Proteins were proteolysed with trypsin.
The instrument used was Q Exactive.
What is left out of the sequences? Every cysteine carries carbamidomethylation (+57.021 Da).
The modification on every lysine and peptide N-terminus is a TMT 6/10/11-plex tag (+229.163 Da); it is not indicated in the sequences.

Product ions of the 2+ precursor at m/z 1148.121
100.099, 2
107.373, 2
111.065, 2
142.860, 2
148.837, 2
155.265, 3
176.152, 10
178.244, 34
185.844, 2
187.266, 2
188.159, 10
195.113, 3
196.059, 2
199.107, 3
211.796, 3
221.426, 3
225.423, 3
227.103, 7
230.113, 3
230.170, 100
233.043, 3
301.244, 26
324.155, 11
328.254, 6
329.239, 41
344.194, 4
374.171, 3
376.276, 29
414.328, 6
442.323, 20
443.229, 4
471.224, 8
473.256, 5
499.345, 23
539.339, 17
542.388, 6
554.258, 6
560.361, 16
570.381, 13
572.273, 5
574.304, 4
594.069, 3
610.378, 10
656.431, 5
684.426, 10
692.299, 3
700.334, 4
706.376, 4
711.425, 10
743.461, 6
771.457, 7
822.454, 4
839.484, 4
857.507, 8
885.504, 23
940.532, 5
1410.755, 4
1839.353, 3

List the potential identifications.
VLGANSNPPEFTQTAYK
How sure: confident

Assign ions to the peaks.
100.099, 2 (n/a)
107.373, 2 (n/a)
111.065, 2 (n/a)
142.860, 2 (n/a)
148.837, 2 (n/a)
155.265, 3 (n/a)
176.152, 10 (n/a)
178.244, 34 (n/a)
185.844, 2 (n/a)
187.266, 2 (n/a)
188.159, 10 (n/a)
195.113, 3 (PP internal)
196.059, 2 (n/a)
199.107, 3 (PE-CO internal)
211.796, 3 (n/a)
221.426, 3 (n/a)
225.423, 3 (n/a)
227.103, 7 (PE internal)
230.113, 3 (TQ internal)
230.170, 100 (tag ion)
233.043, 3 (n/a)
301.244, 26 (a1)
324.155, 11 (PPE internal)
328.254, 6 (n/a)
329.239, 41 (b1)
344.194, 4 (n/a)
374.171, 3 (PEF internal)
376.276, 29 (y1)
414.328, 6 (a2)
442.323, 20 (b2)
443.229, 4 (n/a)
471.224, 8 (PPEF internal)
473.256, 5 (n/a)
499.345, 23 (b3)
539.339, 17 (y2)
542.388, 6 (a4)
554.258, 6 (n/a)
560.361, 16 (n/a)
570.381, 13 (b4)
572.273, 5 (PPEFT internal)
574.304, 4 (n/a)
594.069, 3 (n/a)
610.378, 10 (y3)
656.431, 5 (a5)
684.426, 10 (b5)
692.299, 3 (n/a)
700.334, 4 (PPEFTQ internal)
706.376, 4 (n/a)
711.425, 10 (y4)
743.461, 6 (a6)
771.457, 7 (b6)
822.454, 4 (y5-NH3)
839.484, 4 (y5)
857.507, 8 (a7)
885.504, 23 (b7)
940.532, 5 (y6)
1410.755, 4 (y10)
1839.353, 3 (n/a)

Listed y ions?
y1, y2, y3, y4, y5, y6 and y10.